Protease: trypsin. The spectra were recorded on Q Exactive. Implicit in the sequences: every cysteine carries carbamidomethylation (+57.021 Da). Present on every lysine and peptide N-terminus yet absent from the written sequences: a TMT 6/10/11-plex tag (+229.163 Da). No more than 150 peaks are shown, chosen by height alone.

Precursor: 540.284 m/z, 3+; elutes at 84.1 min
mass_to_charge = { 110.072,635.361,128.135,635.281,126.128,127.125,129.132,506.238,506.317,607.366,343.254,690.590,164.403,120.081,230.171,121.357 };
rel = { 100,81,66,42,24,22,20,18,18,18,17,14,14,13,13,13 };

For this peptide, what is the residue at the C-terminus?
Residue: arginine (R).

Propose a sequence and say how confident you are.
LYEVIHEAMER (firm)

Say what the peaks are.
y4 = 506.238, y5 = 635.281, b1 = 343.254, b2 = 506.317, b3 = 635.361, a3 = 607.366, immonium H = 110.072, cleaved tag = 230.171, reporter = 126.128, reporter = 127.125, reporter = 128.135, reporter = 129.132

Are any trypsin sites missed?
None present.

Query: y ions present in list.
y4 and y5.